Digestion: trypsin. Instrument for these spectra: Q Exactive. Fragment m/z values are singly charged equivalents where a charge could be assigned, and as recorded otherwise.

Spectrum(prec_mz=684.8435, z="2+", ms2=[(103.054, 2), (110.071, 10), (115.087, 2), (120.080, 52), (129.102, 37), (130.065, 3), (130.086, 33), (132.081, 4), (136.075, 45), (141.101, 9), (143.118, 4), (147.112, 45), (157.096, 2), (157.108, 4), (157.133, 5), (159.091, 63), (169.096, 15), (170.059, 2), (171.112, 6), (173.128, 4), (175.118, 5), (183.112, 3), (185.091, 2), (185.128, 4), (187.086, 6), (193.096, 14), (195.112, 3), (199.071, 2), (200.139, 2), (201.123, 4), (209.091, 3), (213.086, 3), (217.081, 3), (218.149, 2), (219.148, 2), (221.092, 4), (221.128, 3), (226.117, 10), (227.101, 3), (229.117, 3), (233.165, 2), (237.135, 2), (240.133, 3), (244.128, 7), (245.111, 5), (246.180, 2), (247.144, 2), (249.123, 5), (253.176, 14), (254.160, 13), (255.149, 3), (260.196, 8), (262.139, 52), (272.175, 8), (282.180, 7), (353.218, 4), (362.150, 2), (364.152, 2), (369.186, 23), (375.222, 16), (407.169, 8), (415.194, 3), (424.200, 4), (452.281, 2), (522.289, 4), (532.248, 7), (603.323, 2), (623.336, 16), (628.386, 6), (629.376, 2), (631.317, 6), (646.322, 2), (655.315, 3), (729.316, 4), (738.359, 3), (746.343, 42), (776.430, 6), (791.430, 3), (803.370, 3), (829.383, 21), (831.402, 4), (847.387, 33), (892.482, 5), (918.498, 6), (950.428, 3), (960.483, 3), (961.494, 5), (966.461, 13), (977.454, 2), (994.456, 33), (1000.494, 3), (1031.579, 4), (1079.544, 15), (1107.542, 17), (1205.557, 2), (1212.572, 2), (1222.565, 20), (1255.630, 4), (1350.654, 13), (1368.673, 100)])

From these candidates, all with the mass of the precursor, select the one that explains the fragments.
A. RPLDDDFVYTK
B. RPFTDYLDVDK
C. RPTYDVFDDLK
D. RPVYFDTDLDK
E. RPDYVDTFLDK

RPDYVDTFLDK, candidate E.

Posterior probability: 0.99
Marked peaks:
m/z 120.080: imm F
m/z 129.102: y1-H2O
m/z 130.086: y1-NH3
m/z 136.075: imm Y
m/z 147.112: y1
m/z 185.091: PD-CO internal
m/z 199.071: DT-H2O internal
m/z 201.123: LD-CO internal
m/z 213.086: PD internal
m/z 217.081: DT internal
m/z 221.128: TF-CO internal
m/z 229.117: LD internal
m/z 237.135: b2-NH3
m/z 244.128: y2-H2O
m/z 245.111: y2-NH3
m/z 249.123: TF internal
m/z 254.160: b2
m/z 262.139: y2
m/z 369.186: b3
m/z 375.222: y3
m/z 415.194: b7-H2O++
m/z 424.200: b7++
m/z 522.289: y4
m/z 532.248: b4
m/z 603.323: a5
m/z 623.336: y5
m/z 631.317: b5
m/z 729.316: b6-NH3
m/z 738.359: y6
m/z 746.343: b6
m/z 829.383: b7-H2O
m/z 847.387: b7
m/z 966.461: a8
m/z 994.456: b8
m/z 1000.494: y8
m/z 1079.544: a9
m/z 1107.542: b9
m/z 1212.572: y10
m/z 1222.565: b10
m/z 1368.673: precursor